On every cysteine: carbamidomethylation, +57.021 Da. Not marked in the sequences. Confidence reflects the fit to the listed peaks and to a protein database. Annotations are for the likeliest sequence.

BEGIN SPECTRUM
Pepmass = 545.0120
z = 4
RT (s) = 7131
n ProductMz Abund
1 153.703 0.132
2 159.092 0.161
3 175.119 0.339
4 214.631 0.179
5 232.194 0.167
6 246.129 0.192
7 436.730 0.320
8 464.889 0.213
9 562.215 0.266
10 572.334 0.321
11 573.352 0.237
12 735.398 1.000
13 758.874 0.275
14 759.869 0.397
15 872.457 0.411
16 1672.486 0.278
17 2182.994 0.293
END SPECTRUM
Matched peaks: {"y1": 175.119, "y4": 572.334, "y5": 735.398, "y6": 872.457, "y6^2+": 436.730, "y11^2+": 758.874, "b5": 562.215, "a2": 246.129, "immonium W": 159.092}
Proposed sequence: CLGCAVIEDTWHYFLHR
Probability: 0.90
Chemical formula: C98H141N27O26S2
Calculated monoisotopic mass: 2175.9983 Da
Precursor mass error: +9.5 ppm
Share of listed intensity explained: 63%
Cleavages seen: 6 of 16
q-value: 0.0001
Observed mass: 2176.019 Da
Residues whose order the peaks leave open: C1-A5, I7-W11, F14-H16

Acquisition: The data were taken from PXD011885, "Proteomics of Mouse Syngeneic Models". Taxonomy: Mus musculus. Ten commonly used mouse syngeneic tumor models were characterised by proteomics, alongside genomics and transcriptomics, to compare them with human tumors for immuno-oncology model selection. Cells grown in vitro and tumors grown in immunocompetent strain-matched mice were split into membrane-enriched and soluble fractions. These runs are membrane fractions, one per model. The sample: strain: A20; tumor type: B cell lymphoma; extract: membrane-enriched fraction. The proteins underwent trypsin digestion. Tandem mass spectra were obtained on Q Exactive by means of HCD fragmentation.